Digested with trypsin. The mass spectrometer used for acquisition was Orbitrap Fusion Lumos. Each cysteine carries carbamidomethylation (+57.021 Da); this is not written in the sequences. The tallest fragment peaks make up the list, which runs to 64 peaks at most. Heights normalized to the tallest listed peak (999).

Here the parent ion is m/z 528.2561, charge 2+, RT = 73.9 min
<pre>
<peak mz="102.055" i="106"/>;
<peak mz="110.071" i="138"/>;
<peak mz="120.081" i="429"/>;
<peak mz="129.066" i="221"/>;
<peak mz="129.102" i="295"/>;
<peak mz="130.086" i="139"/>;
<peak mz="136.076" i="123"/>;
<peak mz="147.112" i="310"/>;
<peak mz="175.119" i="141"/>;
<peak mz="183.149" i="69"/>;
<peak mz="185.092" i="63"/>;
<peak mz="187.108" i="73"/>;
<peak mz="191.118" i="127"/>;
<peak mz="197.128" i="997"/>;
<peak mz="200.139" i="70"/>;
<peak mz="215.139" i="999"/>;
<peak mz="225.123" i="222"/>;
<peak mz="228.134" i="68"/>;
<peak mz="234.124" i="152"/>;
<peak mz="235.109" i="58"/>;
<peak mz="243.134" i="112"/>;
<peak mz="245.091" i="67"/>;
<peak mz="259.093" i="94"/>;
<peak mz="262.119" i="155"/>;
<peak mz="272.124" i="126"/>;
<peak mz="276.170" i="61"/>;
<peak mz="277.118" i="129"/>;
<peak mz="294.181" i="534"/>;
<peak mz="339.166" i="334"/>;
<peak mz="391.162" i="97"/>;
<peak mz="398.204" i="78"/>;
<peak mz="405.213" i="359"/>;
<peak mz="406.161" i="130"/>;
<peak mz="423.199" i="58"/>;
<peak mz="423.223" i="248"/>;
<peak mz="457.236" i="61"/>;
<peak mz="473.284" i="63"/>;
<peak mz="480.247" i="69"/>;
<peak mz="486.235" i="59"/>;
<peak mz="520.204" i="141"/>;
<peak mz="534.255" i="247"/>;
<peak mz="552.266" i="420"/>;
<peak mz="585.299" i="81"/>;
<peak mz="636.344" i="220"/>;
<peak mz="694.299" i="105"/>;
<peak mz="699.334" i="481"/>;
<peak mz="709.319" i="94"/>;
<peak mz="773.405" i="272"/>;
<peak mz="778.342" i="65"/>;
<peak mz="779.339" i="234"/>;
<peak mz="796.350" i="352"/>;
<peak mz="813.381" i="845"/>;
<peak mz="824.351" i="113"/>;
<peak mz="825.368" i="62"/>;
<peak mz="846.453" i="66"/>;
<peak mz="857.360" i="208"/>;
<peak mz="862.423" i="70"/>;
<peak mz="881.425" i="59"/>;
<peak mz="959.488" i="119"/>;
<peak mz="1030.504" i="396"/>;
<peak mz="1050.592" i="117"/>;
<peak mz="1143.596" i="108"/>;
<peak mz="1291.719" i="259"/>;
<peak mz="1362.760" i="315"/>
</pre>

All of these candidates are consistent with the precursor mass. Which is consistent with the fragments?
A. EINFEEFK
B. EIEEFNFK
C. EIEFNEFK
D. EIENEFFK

EINFEEFK, labeled A.

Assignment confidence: 99%
Ion assignments: 102.055 = a1 | 120.081 = immonium F | 129.102 = y1-H2O | 130.086 = y1-NH3 | 147.112 = y1 | 200.139 = int. IN-CO | 215.139 = a2 | 225.123 = b2-H2O | 228.134 = int. IN | 234.124 = int. NF-CO | 243.134 = b2 | 259.093 = int. EE | 262.119 = int. NF | 276.170 = y2-H2O | 277.118 = int. FE | 294.181 = y2 | 339.166 = b3-H2O | 391.162 = int. NFE | 405.213 = y3-H2O | 406.161 = int. FEE | 423.223 = y3 | 486.235 = b4-H2O | 520.204 = int. NFEE | 534.255 = y4-H2O | 552.266 = y4 | 699.334 = y5 | 796.350 = y6-NH3 | 813.381 = y6